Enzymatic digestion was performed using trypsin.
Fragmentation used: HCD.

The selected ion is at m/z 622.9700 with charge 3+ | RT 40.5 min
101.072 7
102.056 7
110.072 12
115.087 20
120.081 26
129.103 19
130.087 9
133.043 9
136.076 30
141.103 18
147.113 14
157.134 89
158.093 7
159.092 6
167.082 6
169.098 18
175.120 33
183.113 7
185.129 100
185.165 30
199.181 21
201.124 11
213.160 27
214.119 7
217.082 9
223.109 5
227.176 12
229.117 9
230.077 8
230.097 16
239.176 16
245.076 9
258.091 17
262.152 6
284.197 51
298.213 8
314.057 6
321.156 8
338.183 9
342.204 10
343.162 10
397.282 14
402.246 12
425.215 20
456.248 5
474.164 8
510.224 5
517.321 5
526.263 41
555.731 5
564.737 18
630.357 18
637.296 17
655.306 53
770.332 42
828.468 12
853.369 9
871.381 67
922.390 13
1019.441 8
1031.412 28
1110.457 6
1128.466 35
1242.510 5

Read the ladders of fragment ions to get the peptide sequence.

The precursor ion (m/z 622.9700, charge 3+) has a neutral mass of 1865.888 Da.

y series from the C-terminal end, starting value H2O + H+ (19.018):
y1 175.120: +156.102 = R
y2 338.183: +163.063 = Y
y3 425.215: +87.032 = S
y4 526.263: +101.048 = T
y5 655.306: +129.043 = E
y6 770.332: +115.026 = D
y7 871.381: +101.049 = T
y8 1031.412: +160.031 = C(+57.02)
y9 1128.466: +97.054 = P
y10 1242.510: +114.044 = N
The gap from the last y ion to the whole peptide (MH+) is 624.39, which corresponds to residues not identified by this step

b ladder, read from the N-terminal end, beginning with a proton (1.007):
b2 185.129: +184.122 = maybe A + L/I; order not shown
b3 284.197: +99.068 = V
b4 397.282: +113.085 = L/I

b 397.282 plus y 1242.510 differs from the neutral mass plus two protons by 228.11 = maybe D + L/I, or E + V, or M + P; order not shown

Combined: [gap 184.122]VL[gap 228.11]NPC(cam)TDETSYR. These steps give only the mass of each gap. L = Leu or Ile.

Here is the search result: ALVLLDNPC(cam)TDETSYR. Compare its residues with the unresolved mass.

184.122 Da is AL, whose residues add up to 184.121.
228.11 Da is LD, whose residues add up to 228.111.
Total: 1865.883 Da calculated, 1865.888 Da from the precursor.

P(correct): 99%
Annotated peaks: 185.129 = b2, 157.134 = a2, 871.381 = y7, 655.306 = y5, 284.197 = b3, 770.332 = y6, 526.263 = y4, 1128.466 = y9, 175.120 = y1, 185.165 = LV-CO internal, 136.076 = immonium Y, 1031.412 = y8, 213.160 = LV internal, 199.181 = LL-CO internal, 425.215 = y3, 564.737 = y9^2, 637.296 = y5-H2O, 258.091 = PC(cam) internal, 230.097 = PC(cam)-CO internal, 397.282 = b4, 227.176 = LL internal, 201.124 = LD-CO internal, 343.162 = LDN internal, 342.204 = LLD internal, 133.043 = immonium C(cam), 217.082 = TD internal, 338.183 = y2, 229.117 = LD internal, 245.076 = DE internal, 853.369 = y7-H2O, 474.164 = PC(cam)TD internal, 230.077 = DN internal, 321.156 = y2-NH3, 102.056 = immonium E, 158.093 = y1-NH3, 1110.457 = y9-H2O, 456.248 = LLDN internal, 1242.510 = y10, 555.731 = y9-H2O^2